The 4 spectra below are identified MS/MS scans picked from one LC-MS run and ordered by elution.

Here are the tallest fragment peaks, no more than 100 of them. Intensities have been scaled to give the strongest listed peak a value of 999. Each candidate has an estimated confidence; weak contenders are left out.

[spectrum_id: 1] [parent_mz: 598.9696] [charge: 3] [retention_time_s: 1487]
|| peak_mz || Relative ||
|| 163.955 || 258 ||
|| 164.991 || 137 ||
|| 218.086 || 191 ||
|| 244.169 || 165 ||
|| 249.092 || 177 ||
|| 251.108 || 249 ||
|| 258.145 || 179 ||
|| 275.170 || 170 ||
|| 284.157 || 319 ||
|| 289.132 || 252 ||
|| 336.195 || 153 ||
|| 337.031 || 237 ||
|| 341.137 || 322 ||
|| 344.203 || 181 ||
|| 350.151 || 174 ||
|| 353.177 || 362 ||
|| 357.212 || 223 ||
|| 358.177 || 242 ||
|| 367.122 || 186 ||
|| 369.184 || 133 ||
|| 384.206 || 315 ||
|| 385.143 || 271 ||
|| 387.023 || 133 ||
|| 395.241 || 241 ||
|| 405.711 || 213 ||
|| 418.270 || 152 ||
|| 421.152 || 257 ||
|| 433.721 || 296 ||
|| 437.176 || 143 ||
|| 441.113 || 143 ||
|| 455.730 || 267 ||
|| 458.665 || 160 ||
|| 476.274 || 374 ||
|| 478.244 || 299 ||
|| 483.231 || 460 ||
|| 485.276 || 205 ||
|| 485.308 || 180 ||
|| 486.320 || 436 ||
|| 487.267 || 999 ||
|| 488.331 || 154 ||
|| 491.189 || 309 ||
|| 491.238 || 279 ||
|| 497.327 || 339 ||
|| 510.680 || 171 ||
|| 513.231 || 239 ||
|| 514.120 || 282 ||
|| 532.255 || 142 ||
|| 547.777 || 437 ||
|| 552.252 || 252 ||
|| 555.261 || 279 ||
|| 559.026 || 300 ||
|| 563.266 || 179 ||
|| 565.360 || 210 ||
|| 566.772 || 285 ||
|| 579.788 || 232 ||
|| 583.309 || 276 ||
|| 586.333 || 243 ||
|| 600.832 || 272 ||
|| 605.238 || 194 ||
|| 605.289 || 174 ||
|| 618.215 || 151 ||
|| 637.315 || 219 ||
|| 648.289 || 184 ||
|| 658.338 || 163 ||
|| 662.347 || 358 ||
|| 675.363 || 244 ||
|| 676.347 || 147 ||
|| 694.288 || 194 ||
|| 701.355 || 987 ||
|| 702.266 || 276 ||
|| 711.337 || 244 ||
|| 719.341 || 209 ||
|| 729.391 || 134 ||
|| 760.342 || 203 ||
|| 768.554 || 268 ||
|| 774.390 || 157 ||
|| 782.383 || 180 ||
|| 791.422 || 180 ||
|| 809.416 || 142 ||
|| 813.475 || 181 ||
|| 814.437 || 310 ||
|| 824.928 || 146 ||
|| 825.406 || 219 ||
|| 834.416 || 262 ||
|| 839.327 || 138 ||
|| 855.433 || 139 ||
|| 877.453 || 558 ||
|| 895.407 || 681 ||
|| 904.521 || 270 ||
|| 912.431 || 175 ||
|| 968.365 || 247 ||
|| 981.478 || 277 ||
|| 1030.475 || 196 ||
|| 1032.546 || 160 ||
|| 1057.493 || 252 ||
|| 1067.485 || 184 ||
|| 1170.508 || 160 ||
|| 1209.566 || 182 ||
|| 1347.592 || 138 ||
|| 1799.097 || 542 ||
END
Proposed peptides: {"KIEEHQESLDVTNPR": "fairly high, 90%"}
Peak annotations: 369.184 (y3-NH3); 487.267 (y4); 491.238 (b8 2+); 547.777 (b9 2+); 579.788 (y10 2+); 586.333 (y5); 605.289 (b10 2+); 701.355 (y6); 814.437 (y7); 825.406 (y14-NH3 2+); 981.478 (b8); 1209.566 (b10)

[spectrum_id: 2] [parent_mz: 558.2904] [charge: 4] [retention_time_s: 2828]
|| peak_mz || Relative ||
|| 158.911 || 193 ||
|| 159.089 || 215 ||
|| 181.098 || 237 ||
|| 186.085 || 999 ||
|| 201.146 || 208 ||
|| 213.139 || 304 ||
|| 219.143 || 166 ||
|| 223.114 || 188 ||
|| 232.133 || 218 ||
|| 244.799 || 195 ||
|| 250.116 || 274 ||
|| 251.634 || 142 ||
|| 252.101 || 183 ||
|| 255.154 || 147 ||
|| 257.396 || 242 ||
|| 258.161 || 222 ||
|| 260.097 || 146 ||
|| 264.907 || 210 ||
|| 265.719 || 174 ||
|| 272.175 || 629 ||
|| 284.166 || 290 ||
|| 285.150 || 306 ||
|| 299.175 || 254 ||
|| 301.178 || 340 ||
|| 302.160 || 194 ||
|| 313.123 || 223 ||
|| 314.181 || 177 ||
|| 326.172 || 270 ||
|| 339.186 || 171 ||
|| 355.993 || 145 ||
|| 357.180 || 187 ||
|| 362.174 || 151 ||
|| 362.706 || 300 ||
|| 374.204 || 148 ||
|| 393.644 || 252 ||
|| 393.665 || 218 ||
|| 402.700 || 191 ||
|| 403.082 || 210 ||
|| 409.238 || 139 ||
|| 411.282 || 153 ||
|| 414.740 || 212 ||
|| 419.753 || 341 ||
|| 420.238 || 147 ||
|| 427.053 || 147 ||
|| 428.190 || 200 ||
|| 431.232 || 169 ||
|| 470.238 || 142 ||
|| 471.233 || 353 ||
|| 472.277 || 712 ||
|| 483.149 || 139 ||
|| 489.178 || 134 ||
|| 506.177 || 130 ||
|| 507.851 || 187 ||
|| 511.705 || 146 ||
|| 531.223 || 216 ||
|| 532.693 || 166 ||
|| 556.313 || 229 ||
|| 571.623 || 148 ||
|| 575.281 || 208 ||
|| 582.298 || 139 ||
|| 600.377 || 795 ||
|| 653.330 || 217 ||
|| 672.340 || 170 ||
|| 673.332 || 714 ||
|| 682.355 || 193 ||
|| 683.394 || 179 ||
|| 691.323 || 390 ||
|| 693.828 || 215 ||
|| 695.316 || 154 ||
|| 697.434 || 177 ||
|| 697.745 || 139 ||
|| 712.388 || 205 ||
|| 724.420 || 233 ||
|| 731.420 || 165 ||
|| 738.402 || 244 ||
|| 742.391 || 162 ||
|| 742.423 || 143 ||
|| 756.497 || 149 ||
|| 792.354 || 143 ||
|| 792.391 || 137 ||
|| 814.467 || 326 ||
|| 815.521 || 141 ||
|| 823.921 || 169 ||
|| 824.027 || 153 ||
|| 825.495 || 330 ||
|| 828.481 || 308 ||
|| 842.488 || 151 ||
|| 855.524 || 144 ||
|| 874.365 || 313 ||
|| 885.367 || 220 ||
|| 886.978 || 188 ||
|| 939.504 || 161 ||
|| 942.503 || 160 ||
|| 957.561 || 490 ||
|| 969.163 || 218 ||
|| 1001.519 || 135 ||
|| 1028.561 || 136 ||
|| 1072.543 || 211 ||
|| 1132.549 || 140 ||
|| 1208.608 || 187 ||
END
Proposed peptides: {"NAVWLSTIHHDQPMKPLDK": "high, 99%"}
Peak annotations: 159.089 (immonium W); 186.085 (b2); 285.150 (b3); 326.172 (PLD internal); 414.740 (y7 2+); 471.233 (b4); 472.277 (y4); 600.377 (y5); 653.330 (b6-H2O); 673.332 (y11 2+); 682.355 (y17 3+); 731.420 (y6); 823.921 (y14 2+); 828.481 (y7); 939.504 (y8-NH3); 1208.608 (y10)

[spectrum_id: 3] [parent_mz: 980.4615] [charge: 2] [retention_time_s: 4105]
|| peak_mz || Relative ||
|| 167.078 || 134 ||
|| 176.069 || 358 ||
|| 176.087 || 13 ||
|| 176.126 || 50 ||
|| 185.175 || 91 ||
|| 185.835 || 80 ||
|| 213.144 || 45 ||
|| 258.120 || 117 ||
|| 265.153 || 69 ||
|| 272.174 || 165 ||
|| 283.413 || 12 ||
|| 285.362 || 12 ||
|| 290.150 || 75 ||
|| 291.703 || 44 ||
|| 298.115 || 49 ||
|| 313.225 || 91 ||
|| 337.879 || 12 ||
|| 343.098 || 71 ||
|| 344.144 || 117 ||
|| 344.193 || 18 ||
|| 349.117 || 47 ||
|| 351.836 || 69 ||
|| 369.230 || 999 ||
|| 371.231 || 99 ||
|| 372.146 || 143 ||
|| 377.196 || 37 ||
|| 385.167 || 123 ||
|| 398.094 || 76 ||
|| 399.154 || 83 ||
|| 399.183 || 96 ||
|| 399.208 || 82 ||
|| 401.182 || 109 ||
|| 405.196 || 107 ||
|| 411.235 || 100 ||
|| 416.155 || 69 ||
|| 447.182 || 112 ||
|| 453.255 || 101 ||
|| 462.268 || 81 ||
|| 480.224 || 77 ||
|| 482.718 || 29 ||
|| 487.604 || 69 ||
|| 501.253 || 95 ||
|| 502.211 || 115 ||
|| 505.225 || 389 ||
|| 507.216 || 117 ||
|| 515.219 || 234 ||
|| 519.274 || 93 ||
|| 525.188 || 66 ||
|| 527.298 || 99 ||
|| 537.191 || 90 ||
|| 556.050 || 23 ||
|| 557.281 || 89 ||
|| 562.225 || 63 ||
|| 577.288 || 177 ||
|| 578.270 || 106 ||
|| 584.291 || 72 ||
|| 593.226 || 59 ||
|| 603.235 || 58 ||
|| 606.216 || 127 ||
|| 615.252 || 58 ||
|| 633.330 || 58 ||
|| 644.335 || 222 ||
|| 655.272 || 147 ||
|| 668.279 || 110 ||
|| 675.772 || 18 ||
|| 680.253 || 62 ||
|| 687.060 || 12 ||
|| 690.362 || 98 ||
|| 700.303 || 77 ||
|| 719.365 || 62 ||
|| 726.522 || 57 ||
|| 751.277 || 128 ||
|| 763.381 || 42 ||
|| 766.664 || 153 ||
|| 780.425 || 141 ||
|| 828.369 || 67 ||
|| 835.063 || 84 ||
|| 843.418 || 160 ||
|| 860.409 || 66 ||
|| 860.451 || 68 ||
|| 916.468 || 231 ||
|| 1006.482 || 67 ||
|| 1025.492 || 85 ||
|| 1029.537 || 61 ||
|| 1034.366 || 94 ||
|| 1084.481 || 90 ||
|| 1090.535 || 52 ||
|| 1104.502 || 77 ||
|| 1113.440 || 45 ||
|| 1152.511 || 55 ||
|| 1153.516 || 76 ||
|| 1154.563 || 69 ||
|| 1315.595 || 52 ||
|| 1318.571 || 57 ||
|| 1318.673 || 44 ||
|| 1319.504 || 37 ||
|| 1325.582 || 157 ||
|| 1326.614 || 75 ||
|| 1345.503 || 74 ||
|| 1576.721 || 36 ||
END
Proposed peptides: {"VLGNNFYEYYVNDPPR": "fairly high, 90%"}
Peak annotations: 272.174 (y2); 369.230 (y3); 860.409 (y7); 1006.482 (y8-NH3); 1152.511 (y9); 1153.516 (y9 iso1); 1315.595 (y10); 1576.721 (y12)

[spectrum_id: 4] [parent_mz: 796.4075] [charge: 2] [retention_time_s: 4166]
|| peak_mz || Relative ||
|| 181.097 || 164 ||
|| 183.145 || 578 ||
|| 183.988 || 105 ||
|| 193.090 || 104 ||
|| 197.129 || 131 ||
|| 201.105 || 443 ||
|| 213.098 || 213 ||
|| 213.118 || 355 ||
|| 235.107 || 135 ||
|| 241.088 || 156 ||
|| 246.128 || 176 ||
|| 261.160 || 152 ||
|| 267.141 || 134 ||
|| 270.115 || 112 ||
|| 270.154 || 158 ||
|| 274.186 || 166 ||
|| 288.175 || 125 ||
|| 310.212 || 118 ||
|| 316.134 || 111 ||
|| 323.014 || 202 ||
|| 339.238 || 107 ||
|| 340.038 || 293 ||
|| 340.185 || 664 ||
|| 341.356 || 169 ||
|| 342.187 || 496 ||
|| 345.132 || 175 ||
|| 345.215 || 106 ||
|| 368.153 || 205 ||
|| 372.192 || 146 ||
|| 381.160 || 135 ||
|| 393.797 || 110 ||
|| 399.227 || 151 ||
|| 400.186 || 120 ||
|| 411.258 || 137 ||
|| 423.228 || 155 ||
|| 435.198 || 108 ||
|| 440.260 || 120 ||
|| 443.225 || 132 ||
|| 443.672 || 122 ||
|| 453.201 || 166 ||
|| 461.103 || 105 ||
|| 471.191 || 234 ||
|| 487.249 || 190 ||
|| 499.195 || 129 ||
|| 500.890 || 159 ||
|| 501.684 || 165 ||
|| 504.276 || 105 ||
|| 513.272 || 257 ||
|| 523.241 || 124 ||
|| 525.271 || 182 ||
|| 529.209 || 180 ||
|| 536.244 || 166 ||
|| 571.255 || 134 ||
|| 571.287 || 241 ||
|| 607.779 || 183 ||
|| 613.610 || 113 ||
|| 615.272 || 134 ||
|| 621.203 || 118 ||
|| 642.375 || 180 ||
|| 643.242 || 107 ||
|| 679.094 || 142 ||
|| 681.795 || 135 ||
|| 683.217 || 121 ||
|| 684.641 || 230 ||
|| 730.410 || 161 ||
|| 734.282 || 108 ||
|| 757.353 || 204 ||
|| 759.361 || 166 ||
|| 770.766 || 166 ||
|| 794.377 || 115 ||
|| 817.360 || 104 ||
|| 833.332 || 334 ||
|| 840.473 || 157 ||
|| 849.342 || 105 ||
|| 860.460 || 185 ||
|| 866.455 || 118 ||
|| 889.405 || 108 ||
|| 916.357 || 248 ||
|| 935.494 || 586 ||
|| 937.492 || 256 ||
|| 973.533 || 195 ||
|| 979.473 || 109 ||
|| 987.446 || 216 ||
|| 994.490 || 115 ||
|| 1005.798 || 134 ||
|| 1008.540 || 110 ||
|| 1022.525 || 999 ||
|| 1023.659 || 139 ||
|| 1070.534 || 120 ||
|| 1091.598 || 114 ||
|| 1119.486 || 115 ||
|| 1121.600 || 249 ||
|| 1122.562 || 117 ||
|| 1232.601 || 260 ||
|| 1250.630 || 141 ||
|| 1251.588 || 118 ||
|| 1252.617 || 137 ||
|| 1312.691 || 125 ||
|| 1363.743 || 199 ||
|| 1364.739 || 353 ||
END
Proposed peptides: {"MPIEVSPSQLSTFR": "fairly high, 90%"}
Peak annotations: 201.105 (a2); 342.187 (b3); 423.228 (y3); 935.494 (y8); 1022.525 (y9); 1121.600 (y10); 1250.630 (y11); 1252.617 (b12-H2O); 1363.743 (y12)

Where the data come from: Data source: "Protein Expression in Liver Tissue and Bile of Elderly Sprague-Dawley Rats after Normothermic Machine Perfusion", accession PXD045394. The sample material stems from Rattus norvegicus. The peptides come from proteins digested with trypsin. Measurements were performed with impact II as the instrument.